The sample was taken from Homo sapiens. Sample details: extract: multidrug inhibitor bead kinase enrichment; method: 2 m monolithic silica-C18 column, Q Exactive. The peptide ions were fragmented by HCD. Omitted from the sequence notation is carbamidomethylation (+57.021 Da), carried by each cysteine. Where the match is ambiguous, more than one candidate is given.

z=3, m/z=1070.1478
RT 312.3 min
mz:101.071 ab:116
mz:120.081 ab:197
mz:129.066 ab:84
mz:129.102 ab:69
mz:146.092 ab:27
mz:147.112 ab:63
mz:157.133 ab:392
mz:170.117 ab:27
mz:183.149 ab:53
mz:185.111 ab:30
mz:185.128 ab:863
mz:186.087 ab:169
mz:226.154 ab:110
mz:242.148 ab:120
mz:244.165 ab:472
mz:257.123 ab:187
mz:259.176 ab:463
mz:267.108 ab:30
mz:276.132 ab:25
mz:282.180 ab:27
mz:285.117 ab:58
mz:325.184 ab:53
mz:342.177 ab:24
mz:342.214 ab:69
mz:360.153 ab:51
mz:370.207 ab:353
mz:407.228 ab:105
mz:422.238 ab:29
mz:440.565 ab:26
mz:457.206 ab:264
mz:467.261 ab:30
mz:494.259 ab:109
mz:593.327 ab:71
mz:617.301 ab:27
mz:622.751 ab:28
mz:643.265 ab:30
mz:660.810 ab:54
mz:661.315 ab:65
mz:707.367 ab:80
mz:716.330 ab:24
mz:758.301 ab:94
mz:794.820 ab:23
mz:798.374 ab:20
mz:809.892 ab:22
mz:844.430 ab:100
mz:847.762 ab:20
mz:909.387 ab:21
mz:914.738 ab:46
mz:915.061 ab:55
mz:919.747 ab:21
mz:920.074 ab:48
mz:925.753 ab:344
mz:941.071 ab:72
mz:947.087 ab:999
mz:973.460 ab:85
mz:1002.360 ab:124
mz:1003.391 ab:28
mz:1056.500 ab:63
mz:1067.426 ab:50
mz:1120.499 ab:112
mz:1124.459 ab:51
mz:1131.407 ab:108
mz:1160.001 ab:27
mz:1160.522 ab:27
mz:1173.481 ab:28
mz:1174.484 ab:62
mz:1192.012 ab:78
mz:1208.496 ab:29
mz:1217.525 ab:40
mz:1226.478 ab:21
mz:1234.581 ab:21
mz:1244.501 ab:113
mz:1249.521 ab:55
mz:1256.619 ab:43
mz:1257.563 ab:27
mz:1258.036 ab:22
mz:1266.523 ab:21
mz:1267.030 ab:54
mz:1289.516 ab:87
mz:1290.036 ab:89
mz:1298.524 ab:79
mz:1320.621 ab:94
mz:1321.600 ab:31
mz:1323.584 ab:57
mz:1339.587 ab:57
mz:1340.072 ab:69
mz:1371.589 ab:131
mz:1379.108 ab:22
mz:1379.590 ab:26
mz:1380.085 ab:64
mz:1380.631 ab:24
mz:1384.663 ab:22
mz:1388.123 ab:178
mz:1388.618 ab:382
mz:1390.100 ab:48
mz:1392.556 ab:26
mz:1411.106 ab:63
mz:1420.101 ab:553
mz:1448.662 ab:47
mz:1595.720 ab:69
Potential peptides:
1. LAGQPPFDGEDEDELFQSIM[+15.9949]EHNVSYPK, probability 99%
Explained intensity: 61% | Backbone bonds with an ion: 20 of 27 | Precursor neutral mass: 3207.422 Da | Residues the ladder does not order: L1-A2, P6-F7, G9-D13, E14-L15
Assignments: y1+ 147.11, y2+ 244.17, y3+ 407.23, y4+ 494.26, y5+ 593.33, y6+ 707.37, y7+ 844.43, y8+ 973.46, y9+ 1120.50, y10++ 617.30, y11+ 1320.62, y11++ 660.81, y12+ 1448.66, y13+ 1595.72, y13++ 798.37, y20++ 1192.01, y21++ 1249.52, y24++ 1420.10, b2+ 185.13, b3+ 242.15, b4+ 370.21, b5+ 467.26, b13+ 1371.59, y1-H2O+ 129.10, y2-H2O+ 226.15, y9-CH4SO+ 1056.50, y11-CH4SO+ 1256.62, y12-NH3++ 716.33, y21-CH4SO++ 1217.53, y24-CH4SO++ 1388.12, y24-H2O++ 1411.11, a2+ 157.13, a4+ 342.21, int. AG 129.07, int. GQ 186.09, int. AGQ 257.12, int. EH 267.11, int. FQ 276.13, int. PPF 342.18, int. PFD 360.15, int. PPFD 457.21, int. PPFDGE 643.27, Q immonium 101.07, F immonium 120.08, y11++ 13C 661.32, y24-CH4SO++ 13C 1388.62